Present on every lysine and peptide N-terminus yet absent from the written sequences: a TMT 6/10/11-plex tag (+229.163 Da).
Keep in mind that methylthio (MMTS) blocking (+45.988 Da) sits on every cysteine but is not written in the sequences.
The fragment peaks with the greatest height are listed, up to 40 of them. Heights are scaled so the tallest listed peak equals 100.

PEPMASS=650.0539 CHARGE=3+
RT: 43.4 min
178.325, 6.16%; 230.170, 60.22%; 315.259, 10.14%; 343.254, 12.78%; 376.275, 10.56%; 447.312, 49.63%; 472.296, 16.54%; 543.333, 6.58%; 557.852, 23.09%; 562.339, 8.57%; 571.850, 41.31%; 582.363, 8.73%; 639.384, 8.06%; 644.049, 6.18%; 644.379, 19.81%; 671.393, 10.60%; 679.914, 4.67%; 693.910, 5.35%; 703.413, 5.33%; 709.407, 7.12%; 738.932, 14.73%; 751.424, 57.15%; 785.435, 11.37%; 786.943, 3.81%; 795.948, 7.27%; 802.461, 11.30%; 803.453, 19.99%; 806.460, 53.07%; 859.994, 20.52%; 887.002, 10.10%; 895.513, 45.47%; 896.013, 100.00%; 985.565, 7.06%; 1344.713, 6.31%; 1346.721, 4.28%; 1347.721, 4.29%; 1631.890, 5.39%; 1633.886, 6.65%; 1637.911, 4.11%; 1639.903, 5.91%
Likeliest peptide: IEAQNKPFDAK (confidence 99%)
Mods: only the fixed ones | Calculated monoisotopic mass: 1947.1398 Da | Mass error: +0.0 ppm | Cleavages seen: 10 of 10 | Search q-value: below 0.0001 | Order not fixed by the main ion series: none
Peak assignments: 230.170 whole tag; 315.259 a1; 343.254 b1; 376.275 y1; 447.312 y2; 472.296 b2; 543.333 b3; 562.339 y3; 571.850 b6^2; 582.363 y6^2; 639.384 y7^2; 644.049 p-H2O^3; 644.379 p-NH3^3; 671.393 b4; 693.910 b8^2; 703.413 y8^2; 709.407 y4; 738.932 y9^2; 751.424 b9^2; 785.435 b5; 786.943 b10^2; 803.453 y10^2; 806.460 y5

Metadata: The material is from Mus musculus. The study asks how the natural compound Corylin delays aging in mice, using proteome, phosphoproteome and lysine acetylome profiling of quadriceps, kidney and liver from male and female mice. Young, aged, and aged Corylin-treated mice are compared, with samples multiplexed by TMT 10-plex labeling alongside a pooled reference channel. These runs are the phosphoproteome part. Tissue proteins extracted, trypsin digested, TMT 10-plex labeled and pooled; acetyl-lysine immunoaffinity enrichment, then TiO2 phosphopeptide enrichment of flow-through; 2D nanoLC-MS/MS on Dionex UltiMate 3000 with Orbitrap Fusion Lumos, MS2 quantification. Sample details: strain: C57BL/6J; material: quadriceps muscle; extract: TiO2 phosphopeptide enrichment (acetyl-lysine flow-through); sex: female; mixed groups: young, aged, aged + Corylin, pooled reference. Digestion: trypsin. Run on Orbitrap Fusion Lumos.